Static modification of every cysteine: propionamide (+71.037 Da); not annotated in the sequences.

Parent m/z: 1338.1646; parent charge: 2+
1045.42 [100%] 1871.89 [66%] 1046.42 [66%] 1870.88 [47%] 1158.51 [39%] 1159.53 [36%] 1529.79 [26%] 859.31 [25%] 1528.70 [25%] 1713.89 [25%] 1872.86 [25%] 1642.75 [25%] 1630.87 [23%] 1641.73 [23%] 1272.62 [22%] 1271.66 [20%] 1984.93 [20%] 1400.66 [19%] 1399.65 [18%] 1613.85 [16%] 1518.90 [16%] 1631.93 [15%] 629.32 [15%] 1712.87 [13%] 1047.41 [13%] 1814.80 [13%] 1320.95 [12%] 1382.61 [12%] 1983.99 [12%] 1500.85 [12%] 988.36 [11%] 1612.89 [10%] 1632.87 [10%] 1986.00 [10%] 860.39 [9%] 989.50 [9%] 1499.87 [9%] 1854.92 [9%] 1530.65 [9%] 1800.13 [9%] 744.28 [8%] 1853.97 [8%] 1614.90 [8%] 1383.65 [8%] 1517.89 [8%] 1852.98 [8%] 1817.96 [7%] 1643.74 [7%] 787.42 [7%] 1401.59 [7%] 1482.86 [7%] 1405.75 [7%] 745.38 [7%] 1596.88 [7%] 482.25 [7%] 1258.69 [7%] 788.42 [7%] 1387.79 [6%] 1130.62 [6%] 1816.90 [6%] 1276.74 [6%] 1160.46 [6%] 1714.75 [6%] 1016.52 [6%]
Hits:
1. YTLSNLIGTALEQIIGEDDFGYSR (0.99)
Modified residues: none | Molecular formula: C119H183N29O41 | Calculated mass: 2674.3126 Da | Precursor error: +0.8 ppm | Share of listed intensity explained: 75% | Bonds covered: 14 of 23 | Measured neutral mass: 2674.315 Da
What each peak is: 482.25 y4 | 629.32 y5 | 744.28 y6 | 787.42 b7-H2O | 859.31 y7 | 860.39 y7 13C | 988.36 y8 | 1016.52 b10-H2O | 1045.42 y9 | 1046.42 y9 13C | 1130.62 b11-NH3 | 1158.51 y10 | 1159.53 y10 13C | 1258.69 b12-H2O | 1271.66 y11 | 1276.74 b12 | 1382.61 y12-NH3 | 1383.65 y12-NH3 13C | 1387.79 b13-NH3 | 1399.65 y12 | 1400.66 y12 13C | 1499.87 b14-H2O | 1500.85 b14-NH3 | 1517.89 b14 | 1528.70 y13 | 1529.79 y13 13C | 1612.89 b15-H2O | 1613.85 b15-NH3 | 1614.90 b15-NH3 13C | 1630.87 b15 | 1631.93 b15 13C | 1641.73 y14 | 1642.75 y14 13C | 1712.87 y15 | 1816.90 b17 | 1817.96 b17 13C | 1852.98 y17-H2O | 1853.97 y17-H2O 13C | 1870.88 y17 | 1871.89 y17 13C | 1983.99 y18

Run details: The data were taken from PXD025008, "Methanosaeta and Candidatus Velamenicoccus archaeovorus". Experimental condition: run type: fraction series; organism: Methanosaeta and Candidatus Velamenicoccus archaeovorus (enrichment culture); material: cells; medium: methanogenic medium with limonene as carbon source; extract: 10 000 S pellet (10kS cells); fraction: gel slice 02. The digest was prepared with trypsin. MS2 spectra: CID, acquired on LTQ Orbitrap Velos. Low-resolution MS/MS; allow 0.5 m/z on fragment masses.